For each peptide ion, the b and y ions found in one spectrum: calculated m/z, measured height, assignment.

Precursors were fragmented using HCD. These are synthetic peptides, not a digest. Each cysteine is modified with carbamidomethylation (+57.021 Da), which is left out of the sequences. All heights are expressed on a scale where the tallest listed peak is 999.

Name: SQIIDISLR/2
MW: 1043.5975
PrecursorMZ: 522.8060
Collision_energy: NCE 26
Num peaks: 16
175.119 18 y1
216.098 999 b2
288.203 14 y2
329.182 303 b3
358.719 6 y6²⁺
375.235 80 y3
415.261 24 y7²⁺
442.266 38 b4
479.290 13 y8²⁺
488.319 108 y4
557.293 20 b5
603.346 336 y5
670.377 5 b6
716.430 558 y6
757.409 2 b7
829.514 569 y7

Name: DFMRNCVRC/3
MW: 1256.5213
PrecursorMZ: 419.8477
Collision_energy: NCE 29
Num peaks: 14
179.048 73 y1
263.103 34 b2
275.626 2 b4²⁺
297.628 7 y4²⁺
332.647 4 b5²⁺
335.150 97 y2
432.700 171 y6²⁺
434.218 56 y3
498.220 999 y7²⁺
550.244 5 b4
571.754 84 y8²⁺
594.249 25 y4
664.287 7 b5
708.292 28 y5

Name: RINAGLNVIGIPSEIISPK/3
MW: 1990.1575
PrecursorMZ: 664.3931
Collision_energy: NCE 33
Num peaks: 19
147.113 290 y1
244.166 155 y2
313.193 40 b6²⁺
331.198 169 y3
370.214 49 b7²⁺
419.748 154 b8²⁺
435.750 171 y8²⁺
512.294 181 b5
557.366 44 y5
625.378 166 b6
686.408 50 y6
739.421 709 b7
773.440 155 y7
838.489 579 b8
870.493 999 y8
1008.595 567 b10
1040.599 372 y10
1121.679 75 b11
1153.683 52 y11

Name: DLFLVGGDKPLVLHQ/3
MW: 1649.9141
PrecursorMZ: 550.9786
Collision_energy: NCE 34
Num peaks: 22
147.076 289 y1
229.118 860 b2
284.135 710 y2
353.716 85 y6²⁺
376.187 681 b3
397.219 232 y3
417.763 65 y7²⁺
489.271 131 b4
496.288 99 y4
503.788 89 y9²⁺
532.298 859 y10²⁺
581.833 999 y11²⁺
588.339 20 b5
609.372 48 y5
638.375 472 y12²⁺
706.425 483 y6
711.909 473 y13²⁺
834.520 77 y7
949.547 24 y8
1006.568 40 y9
1063.589 250 y10
1162.658 105 y11

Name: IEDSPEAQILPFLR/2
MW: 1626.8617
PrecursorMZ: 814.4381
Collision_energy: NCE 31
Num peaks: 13
175.119 147 y1
243.134 306 b2
358.161 248 b3
445.193 115 b4
532.324 980 y4
592.345 474 y10²⁺
645.408 593 y5
758.492 428 y6
886.551 566 y7
957.588 685 y8
1086.631 166 y9
1183.683 999 y10
1385.742 276 y12

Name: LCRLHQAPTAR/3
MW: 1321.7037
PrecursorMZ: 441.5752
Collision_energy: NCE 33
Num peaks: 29
175.119 156 y1
215.615 5 b3²⁺
222.632 214 y4²⁺
246.156 36 y2
258.150 17 y5²⁺
272.157 3 b4²⁺
274.122 19 b2
322.180 4 y6²⁺
340.687 221 b5²⁺
347.204 108 y3
390.709 152 y7²⁺
404.716 551 b6²⁺
430.223 144 b3
440.235 181 b7²⁺
444.257 999 y4
447.251 54 y8²⁺
488.761 5 b8²⁺
515.294 493 y5
525.302 97 y9²⁺
539.285 61 b9²⁺
543.307 71 b4
574.803 3 b10²⁺
605.317 460 y10²⁺
643.352 232 y6
680.366 435 b5
780.411 24 y7
808.425 23 b6
879.462 29 b7
893.495 13 y8

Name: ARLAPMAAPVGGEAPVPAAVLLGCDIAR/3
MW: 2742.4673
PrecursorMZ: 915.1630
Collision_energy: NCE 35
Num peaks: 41
175.119 233 y1
228.146 36 b2
246.156 51 y2
341.230 32 b3
356.202 51 b7²⁺
359.240 350 y3
391.721 117 b8²⁺
412.267 107 b4
474.267 43 y4
509.319 17 b5
518.292 26 b11²⁺
546.803 69 b12²⁺
611.324 58 b13²⁺
628.345 16 y12²⁺
634.298 81 y5
640.360 70 b6
646.843 40 b14²⁺
691.319 664 y6
695.369 21 b15²⁺
711.397 195 b7
782.434 815 b8
804.403 443 y7
864.467 19 b19²⁺
879.487 18 b9
883.467 16 y18²⁺
917.487 425 y8
978.555 155 b10
1016.556 179 y9
1035.577 65 b11
1087.593 199 y10
1092.598 94 b12
1158.630 111 y11
1221.641 313 b13
1255.683 999 y12
1258.672 28 y26²⁺
1292.678 272 b14
1354.751 58 y13
1451.804 347 y14
1488.799 141 b16
1522.841 30 y15
1708.905 19 y17

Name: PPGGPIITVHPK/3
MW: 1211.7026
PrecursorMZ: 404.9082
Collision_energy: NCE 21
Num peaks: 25
147.113 5 y1
191.116 3 y3²⁺
240.650 11 y4²⁺
244.166 115 y2
252.134 2 b3
291.174 143 y5²⁺
309.156 197 b4
347.716 125 y6²⁺
381.224 92 y3
406.208 188 b5
452.784 2 y8²⁺
480.293 168 y4
481.295 34 y9²⁺
485.279 44 b10²⁺
509.806 3 y10²⁺
519.293 999 b6
533.806 7 b11²⁺
558.332 117 y11²⁺
581.341 896 y5
632.377 160 b7
694.425 273 y6
733.424 18 b8
807.509 13 y7
832.493 26 b9
1018.604 2 y10

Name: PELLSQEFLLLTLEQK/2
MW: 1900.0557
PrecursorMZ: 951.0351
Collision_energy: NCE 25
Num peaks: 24
147.113 114 y1
227.103 649 b2
275.171 215 y2
340.187 999 b3
404.214 204 y3
453.271 504 b4
517.298 303 y4
540.303 190 b5
618.346 619 y5
668.361 177 b6
731.430 530 y6
797.404 307 b7
844.514 408 y7
944.472 147 b8
957.598 240 y8
1057.556 314 b9
1104.666 338 y9
1170.641 250 b10
1233.709 324 y10
1283.725 163 b11
1361.767 262 y11
1448.800 673 y12
1561.884 198 y13
1674.968 101 y14

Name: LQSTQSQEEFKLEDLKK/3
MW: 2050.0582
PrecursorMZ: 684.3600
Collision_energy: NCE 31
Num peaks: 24
147.113 340 y1
242.150 68 b2
275.208 270 y2
329.182 42 b3
388.292 527 y3
430.230 111 b4
437.274 35 y7²⁺
503.319 153 y4
510.808 72 y8²⁺
558.288 31 b5
575.329 27 y9²⁺
632.361 144 y5
639.851 93 y10²⁺
703.880 135 y11²⁺
745.445 231 y6
747.396 999 y12²⁺
773.379 66 b7
811.425 452 y13²⁺
873.540 139 y7
1020.609 104 y8
1149.651 94 y9
1278.694 110 y10
1406.753 45 y11
1493.785 105 y12

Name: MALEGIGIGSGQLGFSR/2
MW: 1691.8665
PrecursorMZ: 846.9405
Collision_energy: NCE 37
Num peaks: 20
175.119 160 y1
203.085 494 b2
262.151 78 y2
316.169 181 b3
409.219 70 y3
445.212 33 b4
466.241 159 y4
502.233 59 b5
579.325 95 y5
672.339 21 b7
707.383 14 y6
764.405 123 y7
851.437 148 y8
908.458 753 y9
1021.543 196 y10
1078.564 999 y11
1191.648 142 y12
1248.670 391 y13
1377.712 134 y14
1490.796 34 y15

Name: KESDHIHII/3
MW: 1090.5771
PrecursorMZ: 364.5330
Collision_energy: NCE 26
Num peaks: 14
132.102 639 y1
245.186 169 y2
299.135 36 b5²⁺
316.698 85 y5²⁺
382.245 84 y3
417.727 78 y7²⁺
424.206 999 b7²⁺
460.204 93 b4
480.749 118 b8²⁺
482.248 145 y8²⁺
495.329 72 y4
597.263 100 b5
710.347 450 b6
847.406 136 b7

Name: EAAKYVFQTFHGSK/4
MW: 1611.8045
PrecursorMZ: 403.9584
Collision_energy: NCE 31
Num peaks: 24
147.113 392 y1
201.087 13 b2
214.616 114 y4²⁺
226.119 68 y6³⁺
234.145 122 y2
288.150 106 y5²⁺
291.166 683 y3
317.828 47 y8³⁺
338.674 235 y6²⁺
400.219 19 b4
402.704 120 y7²⁺
428.225 636 y4
447.903 41 y11³⁺
471.582 25 y12³⁺
476.238 463 y8²⁺
525.772 48 y9²⁺
563.282 24 b5
575.294 393 y5
607.304 60 y10²⁺
662.351 21 b6
671.351 23 y11²⁺
676.341 999 y6
804.400 158 y7
951.468 158 y8